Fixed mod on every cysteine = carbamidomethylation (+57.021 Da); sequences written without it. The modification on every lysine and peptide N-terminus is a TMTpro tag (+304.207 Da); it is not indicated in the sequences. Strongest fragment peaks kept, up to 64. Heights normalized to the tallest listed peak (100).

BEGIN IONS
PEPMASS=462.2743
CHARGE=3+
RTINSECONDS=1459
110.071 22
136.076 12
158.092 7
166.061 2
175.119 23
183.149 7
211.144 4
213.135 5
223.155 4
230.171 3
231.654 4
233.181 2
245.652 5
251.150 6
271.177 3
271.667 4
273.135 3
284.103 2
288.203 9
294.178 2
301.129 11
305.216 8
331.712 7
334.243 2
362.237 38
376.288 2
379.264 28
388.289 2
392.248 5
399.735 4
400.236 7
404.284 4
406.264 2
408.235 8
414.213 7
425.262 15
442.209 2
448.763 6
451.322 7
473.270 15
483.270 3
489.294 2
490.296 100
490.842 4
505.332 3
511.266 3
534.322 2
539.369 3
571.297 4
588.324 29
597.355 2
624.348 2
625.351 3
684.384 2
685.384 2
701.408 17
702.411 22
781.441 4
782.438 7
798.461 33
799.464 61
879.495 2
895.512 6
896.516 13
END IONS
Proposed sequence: GQPPLYHLR (prob. 99%)
Mods: only the fixed ones
Formula: C58[13C]7H102N16[15N]2O15
Mass error: +4.6 ppm
Explained intensity: 65%
Bond coverage: 8 of 8
Taxon: Homo sapiens
Neutral mass: 1383.801 Da
Annotated peaks: 110.071 (imm(H)), 136.076 (imm(Y)), 158.092 (y1-NH3), 175.119 (y1), 183.149 (int(PL-CO)), 211.144 (int(PL)), 213.135 (y3^2), 223.155 (int(HL-CO)), 251.150 (int(HL)), 271.177 (y2-NH3), 273.135 (int(YH-CO)), 288.203 (y2), 301.129 (int(YH)), 305.216 (whole tag), 334.243 (a1), 362.237 (b1), 399.735 (y6^2), 408.235 (y3-NH3), 414.213 (int(LYH)), 425.262 (y3), 473.270 (b2-NH3), 490.296 (b2), 511.266 (int(PLYH)), 571.297 (y4-NH3), 588.324 (y4), 624.348 (int(PLYHL)), 684.384 (y5-NH3), 701.408 (y5), 781.441 (y6-NH3), 798.461 (y6), 895.512 (y7)

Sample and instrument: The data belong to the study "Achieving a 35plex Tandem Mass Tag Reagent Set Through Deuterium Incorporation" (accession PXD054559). Source organism: Homo sapiens. Sample details: material: cells. Peptides were produced with trypsin as the protease. Peptides were fragmented with HCD.